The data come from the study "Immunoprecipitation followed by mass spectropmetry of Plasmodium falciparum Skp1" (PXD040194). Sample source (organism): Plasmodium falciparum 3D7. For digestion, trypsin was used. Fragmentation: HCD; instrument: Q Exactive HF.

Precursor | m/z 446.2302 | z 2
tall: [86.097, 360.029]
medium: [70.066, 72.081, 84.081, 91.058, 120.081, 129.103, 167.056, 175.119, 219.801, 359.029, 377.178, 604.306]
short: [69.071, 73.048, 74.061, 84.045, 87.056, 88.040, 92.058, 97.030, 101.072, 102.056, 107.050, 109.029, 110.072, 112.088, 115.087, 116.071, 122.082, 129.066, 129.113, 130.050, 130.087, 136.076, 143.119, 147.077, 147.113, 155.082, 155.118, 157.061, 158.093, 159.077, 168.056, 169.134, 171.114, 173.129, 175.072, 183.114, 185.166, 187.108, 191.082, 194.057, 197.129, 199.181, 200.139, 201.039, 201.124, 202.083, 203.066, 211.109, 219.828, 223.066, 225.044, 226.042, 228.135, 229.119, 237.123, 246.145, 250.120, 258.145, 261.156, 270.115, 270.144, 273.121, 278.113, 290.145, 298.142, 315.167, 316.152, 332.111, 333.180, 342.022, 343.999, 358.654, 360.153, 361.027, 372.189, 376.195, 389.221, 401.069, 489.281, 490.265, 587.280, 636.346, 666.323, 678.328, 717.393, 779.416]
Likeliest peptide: SSINISDR - 99%
Mods: none
Error: +0.1 ppm
Share of listed intensity explained: 40%
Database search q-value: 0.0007
Source protein: Major facilitator superfamily-related transporter, putative (PF3D7_0914700, Q8I305)
Location: 293-300
Species: Plasmodium falciparum
Residues the ladder does not order: none
Peak annotations:
m/z 86.097: immonium L/I
m/z 604.306: y5
m/z 175.119: y1
m/z 377.178: y3
m/z 147.077: a2
m/z 490.265: y4
m/z 237.123: y4-NH3++
m/z 175.072: b2
m/z 87.056: immonium N
m/z 717.393: y6
m/z 587.280: y5-NH3
m/z 270.144: b3-H2O
m/z 88.040: immonium D
m/z 360.153: y3-NH3
m/z 316.152: int. ISD
m/z 112.088: immonium R-NH3
m/z 158.093: y1-NH3
m/z 315.167: int. SIN
m/z 298.142: int. ISD-H2O
m/z 273.121: y2-NH3
m/z 290.145: y2
m/z 157.061: b2-H2O
m/z 129.113: immonium R